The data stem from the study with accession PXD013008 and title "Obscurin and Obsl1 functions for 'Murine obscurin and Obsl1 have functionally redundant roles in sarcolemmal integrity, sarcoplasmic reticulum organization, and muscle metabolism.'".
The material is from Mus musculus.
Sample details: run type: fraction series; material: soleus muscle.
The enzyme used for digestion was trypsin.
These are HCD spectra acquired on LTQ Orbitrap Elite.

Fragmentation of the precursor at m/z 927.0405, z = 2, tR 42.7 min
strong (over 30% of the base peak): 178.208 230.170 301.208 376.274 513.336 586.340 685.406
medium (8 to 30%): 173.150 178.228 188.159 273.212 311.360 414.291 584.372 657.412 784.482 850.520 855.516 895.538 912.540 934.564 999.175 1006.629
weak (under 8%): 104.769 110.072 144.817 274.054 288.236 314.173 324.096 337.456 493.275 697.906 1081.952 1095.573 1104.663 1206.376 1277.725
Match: (tmt)-AIGDVVAGPM(ox)LAHK(tmt)
Probability correct: 95%
Other possibilities: nothing close
PTMs: a TMT 6/10/11-plex tag on the N-terminus, oxidation on M10 and a TMT 6/10/11-plex tag on K14; Formula: C77[13C]8H143N19[15N]2O22S; Error: +1.0 ppm; Share of listed intensity explained: 66%; Species: Mus musculus; Precursor neutral mass: 1852.066 Da
Fragment ions: Imm-H at 110.072, intact tag at 230.170, a1 at 273.212, b1 at 301.208, int DVV at 314.173, y1 at 376.274, b2 at 414.291, y2 at 513.336, y3 at 584.372, b4 at 586.340, a5 at 657.412, b5 at 685.406, b6 at 784.482, b7 at 855.516, b8 at 912.540, y7-64 at 934.564